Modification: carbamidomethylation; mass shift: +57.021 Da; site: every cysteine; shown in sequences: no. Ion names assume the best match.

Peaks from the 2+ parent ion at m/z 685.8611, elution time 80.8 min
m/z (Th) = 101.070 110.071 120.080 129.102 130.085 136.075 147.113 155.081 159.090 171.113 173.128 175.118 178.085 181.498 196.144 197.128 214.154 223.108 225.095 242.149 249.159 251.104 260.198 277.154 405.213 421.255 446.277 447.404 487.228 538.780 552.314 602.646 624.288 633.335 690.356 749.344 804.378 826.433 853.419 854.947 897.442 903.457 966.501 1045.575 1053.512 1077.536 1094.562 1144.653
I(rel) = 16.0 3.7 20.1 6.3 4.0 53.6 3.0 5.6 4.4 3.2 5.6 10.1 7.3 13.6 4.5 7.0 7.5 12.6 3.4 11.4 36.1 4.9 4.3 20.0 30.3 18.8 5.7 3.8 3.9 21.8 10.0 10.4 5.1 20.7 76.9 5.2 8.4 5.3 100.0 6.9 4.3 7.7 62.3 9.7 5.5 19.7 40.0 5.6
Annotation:
y1	175.12
y3	421.26
y5	633.34
y6	690.36
y7	853.42
y8	966.50
y9	1094.56
b2	277.15
b3	405.21
y9-NH3	1077.54
y9-H2O(2+)	538.78
a2	249.16
int(GP)	155.08
int(LQ-CO)	214.15
int(LQ)	242.15
immonium Q	101.07
immonium F	120.08
immonium Y	136.08
Rank 1: YLQLYGPDFVR [99%]
Modifications: none; Calculated monoisotopic mass: 1369.7030 Da; Precursor mass error: +3.4 ppm; Share of listed intensity explained: 76%; Bond coverage: 7 of 10; Source protein: Myosin G (TGME49_314780, A0A125YV37); Protein positions: 110-120

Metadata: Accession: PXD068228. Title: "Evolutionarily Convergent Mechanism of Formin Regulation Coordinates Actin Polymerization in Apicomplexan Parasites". Organism: Toxoplasma gondii ME49. Sample details: strain: ME49; extract: in-gel tryptic digest. Proteins were cut into peptides with trypsin. MS instrument: Orbitrap Eclipse.